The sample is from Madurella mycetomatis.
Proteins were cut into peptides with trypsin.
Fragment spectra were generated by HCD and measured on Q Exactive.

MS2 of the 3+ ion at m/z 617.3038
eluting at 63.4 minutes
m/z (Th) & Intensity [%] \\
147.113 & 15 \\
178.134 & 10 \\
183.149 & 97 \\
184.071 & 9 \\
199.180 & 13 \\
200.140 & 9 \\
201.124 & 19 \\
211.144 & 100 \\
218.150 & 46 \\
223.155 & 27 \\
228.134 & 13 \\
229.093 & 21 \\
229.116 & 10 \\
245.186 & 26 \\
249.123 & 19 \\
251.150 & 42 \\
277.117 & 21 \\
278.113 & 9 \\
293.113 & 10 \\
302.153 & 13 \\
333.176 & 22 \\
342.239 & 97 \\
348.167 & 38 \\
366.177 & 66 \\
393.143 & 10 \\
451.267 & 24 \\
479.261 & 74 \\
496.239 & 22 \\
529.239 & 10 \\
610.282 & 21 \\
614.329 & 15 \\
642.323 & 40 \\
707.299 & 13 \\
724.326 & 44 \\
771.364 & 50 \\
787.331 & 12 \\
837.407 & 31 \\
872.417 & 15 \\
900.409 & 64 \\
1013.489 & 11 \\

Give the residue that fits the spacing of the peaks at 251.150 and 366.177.
A residue mass of 115.027, that of aspartate (D), matches the observed gap of 115.027.

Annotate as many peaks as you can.
147.113	y1+
218.150	y2+
333.176	y3+
496.239	y4+
610.282	y5+
724.326	y6+
837.407	y7+
251.150	b2+
366.177	b3+
479.261	b4+
642.323	b5+
771.364	b6+
900.409	b7+
1013.489	b8+
200.140	y2-H2O+
201.124	y2-NH3+
707.299	y6-NH3+
348.167	b3-H2O+
223.155	a2+
451.267	a4+
614.329	a5+
872.417	a7+
228.134	int(LN)
229.093	int(NN)
229.116	int(LD)
278.113	int(NY)
293.113	int(YE)
393.143	int(NYD)

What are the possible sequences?
HLDIYEELLNNYDAK [99%]